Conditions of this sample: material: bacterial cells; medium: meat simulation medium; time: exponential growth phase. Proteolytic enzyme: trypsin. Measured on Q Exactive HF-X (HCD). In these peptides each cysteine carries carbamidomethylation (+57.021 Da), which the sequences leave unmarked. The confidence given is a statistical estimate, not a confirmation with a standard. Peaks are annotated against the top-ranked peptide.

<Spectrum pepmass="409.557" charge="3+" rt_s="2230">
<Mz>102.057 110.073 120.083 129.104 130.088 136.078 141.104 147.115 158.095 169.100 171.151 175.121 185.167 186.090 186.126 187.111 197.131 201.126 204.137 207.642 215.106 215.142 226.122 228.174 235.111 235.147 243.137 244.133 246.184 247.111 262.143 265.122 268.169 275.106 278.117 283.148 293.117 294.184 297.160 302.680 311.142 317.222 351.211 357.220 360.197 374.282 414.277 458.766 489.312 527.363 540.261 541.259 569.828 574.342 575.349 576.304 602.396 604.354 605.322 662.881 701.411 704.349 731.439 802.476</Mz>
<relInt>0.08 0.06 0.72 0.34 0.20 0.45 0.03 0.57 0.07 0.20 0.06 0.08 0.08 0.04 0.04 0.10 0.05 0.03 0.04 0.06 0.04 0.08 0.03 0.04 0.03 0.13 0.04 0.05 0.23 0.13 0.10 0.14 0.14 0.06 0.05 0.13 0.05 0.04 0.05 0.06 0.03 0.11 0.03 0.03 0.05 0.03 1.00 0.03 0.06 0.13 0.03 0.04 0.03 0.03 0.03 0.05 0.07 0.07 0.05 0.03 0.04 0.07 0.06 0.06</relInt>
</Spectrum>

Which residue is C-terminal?
Lysine (K)

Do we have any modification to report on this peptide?
None to report.

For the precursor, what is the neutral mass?
1225.649 Da, i.e. (m/z − 1.00728) × 3.

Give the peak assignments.
- imm E, 102.057
- imm F, 120.083
- y1-H2O+, 129.104
- y1-NH3+, 130.088
- imm Y, 136.078
- y1+, 147.115
- y2-H2O+, 228.174
- y2+, 246.184
- a2+, 283.148
- b2+, 311.142
- y6-H2O++, 357.220
- y3+, 374.282
- y8++, 458.766
- y4+, 489.312
- y5+, 602.396
- y6+, 731.439
- y7+, 802.476

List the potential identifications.
FYNAELDKVK, probability 0.99

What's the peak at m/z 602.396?
m/z 602.396: y5+, the last 5 residues (LDKVK), charge 1+.

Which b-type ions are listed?
b2.

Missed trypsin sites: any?
1 altogether: after K8.

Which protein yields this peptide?
Purine nucleoside phosphorylase DeoD-type (deoD, A0AAW8RFZ7, Carnobacterium divergens), residues 160 to 169; the same sequence is also encoded elsewhere (other genes: 1).